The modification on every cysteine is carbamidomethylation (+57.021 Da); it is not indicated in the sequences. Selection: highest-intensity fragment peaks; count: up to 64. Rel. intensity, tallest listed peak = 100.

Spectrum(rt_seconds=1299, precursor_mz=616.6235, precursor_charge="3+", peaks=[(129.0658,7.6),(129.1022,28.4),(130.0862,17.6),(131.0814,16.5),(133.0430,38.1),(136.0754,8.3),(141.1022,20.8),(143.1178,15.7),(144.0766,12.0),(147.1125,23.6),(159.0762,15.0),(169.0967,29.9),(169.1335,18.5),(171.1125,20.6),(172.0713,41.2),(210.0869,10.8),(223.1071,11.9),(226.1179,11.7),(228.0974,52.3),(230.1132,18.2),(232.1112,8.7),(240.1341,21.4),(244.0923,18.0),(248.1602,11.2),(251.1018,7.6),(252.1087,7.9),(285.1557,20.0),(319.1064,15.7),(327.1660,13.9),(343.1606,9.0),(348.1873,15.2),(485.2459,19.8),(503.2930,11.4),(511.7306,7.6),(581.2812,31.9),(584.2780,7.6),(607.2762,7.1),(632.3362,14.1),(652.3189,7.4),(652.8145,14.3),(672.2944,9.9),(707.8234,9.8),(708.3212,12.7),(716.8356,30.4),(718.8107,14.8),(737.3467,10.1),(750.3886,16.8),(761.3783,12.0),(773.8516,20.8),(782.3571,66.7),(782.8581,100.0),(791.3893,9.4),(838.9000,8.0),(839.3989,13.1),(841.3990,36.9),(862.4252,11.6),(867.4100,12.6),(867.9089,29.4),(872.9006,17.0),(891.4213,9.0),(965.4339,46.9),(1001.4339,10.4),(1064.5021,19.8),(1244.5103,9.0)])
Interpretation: NGLMERQEEEEERAK
Confidence in the match: confident, 99%
Also possible: none close
Modified residues: none
Formula: C73H122N24O30S
Mass error: +0.4 ppm
Taxon: Sparus aurata
Fragment matches:
129.1022 y1-H2O
130.0862 y1-NH3
144.0766 a2
147.1125 y1
172.0713 b2
285.1557 b3
503.2930 y4
632.3362 y5
652.3189 y10^2
708.3212 y11-NH3^2
716.8356 y11^2
761.3783 y6
782.3571 y12^2
782.8581 y12^2 isotope
838.9000 y13^2
839.3989 y13^2 isotope
867.4100 y14^2

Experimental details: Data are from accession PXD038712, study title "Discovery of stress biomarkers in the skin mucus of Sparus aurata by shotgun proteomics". This one is from Sparus aurata. Protease: trypsin. Instrument for these spectra: Q Exactive.